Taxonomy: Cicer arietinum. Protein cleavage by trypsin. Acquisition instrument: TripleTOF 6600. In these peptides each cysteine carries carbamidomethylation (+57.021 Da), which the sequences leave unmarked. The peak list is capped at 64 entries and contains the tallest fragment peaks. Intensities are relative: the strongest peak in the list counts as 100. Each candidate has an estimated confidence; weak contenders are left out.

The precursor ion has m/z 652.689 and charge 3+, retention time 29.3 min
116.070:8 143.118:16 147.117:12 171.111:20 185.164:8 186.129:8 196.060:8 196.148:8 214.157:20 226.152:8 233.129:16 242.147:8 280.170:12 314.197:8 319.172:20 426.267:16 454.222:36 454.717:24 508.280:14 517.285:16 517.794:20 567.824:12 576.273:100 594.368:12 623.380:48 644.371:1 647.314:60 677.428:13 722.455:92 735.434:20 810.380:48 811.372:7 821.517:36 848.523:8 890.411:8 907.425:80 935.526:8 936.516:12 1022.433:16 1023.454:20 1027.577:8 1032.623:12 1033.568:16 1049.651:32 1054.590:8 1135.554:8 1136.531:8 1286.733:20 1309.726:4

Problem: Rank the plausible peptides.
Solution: KPAVINVVIDPYAGAESGR
Posterior probability: 0.99

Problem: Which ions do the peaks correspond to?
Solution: [(319.17, "y3 +SGR"), (576.27, "y6 +GAE"), (647.31, "y7 +A"), (810.38, "y8 +Y"), (907.43, "y9 +P"), (454.22, "y9++"), (1135.55, "y11 +ID"), (226.15, "b2 +KP"), (623.38, "b6"), (722.46, "b7 +V"), (821.52, "b8 +V"), (1049.65, "b10 +ID"), (1309.73, "b12 +PY"), (890.41, "y9-NH3"), (280.17, "b3-NH3"), (1032.62, "b10-NH3"), (143.12, "internal-AV-CO"), (171.11, "internal-AV")]

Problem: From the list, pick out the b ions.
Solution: b2, b6, b7, b8, b10 and b12.